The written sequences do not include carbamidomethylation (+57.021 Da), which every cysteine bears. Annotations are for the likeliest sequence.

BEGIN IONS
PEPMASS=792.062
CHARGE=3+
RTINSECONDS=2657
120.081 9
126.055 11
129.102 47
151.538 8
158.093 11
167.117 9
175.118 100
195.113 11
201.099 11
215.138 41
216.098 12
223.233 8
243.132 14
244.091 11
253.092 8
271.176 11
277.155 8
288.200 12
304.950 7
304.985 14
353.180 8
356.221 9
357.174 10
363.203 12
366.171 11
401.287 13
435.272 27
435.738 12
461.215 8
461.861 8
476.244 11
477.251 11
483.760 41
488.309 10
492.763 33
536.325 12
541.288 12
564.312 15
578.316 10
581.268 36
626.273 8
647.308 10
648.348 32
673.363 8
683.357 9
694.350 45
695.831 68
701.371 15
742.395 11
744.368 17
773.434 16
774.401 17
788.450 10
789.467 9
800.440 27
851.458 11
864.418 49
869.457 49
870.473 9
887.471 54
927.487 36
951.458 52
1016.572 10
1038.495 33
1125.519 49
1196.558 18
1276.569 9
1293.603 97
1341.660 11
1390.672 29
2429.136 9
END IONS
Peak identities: 158.093 = y1-NH3+, 167.117 = PP-CO internal, 175.118 = y1+, 195.113 = PP internal, 215.138 = a2+, 243.132 = b2+, 271.176 = y2-NH3+, 288.200 = y2+, 353.180 = PPAS internal, 356.221 = b3+, 363.203 = PPPA internal, 401.287 = y3+, 435.272 = LLAH internal, 483.760 = b9-H2O++, 492.763 = b9++, 541.288 = b10++, 564.312 = b5+, 647.308 = y12++, 648.348 = y5+, 683.357 = b6-H2O+, 695.831 = y13++, 701.371 = b6+, 744.368 = y14++, 800.440 = b7+, 864.418 = y7+, 869.457 = b8-H2O+, 887.471 = b8+, 951.458 = y8+, 1038.495 = y9+, 1125.519 = y10+, 1196.558 = y11+, 1276.569 = y12-NH3+, 1293.603 = y12+, 1390.672 = y13+
ID: ELLAHHVSPPPASSSSECSLIR
Match probability: 99%
Elemental formula: C101H164N30O34S | Monoisotopic mass: 2373.1747 Da | Explained intensity: 66% | Measured neutral mass: 2373.164 Da | Residues whose order the peaks leave open: E1-L2, A4-H5, S16-E17, C18-S19

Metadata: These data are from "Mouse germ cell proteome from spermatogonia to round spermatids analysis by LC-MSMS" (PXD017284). Sample: Mus musculus. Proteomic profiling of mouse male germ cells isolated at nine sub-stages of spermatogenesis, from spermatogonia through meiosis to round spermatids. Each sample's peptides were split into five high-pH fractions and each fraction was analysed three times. Conditions of this sample: material: male germ cells; fraction: fraction 3. The proteins underwent trypsin digestion. Mass spectrometer Q Exactive HF, fragmentation HCD.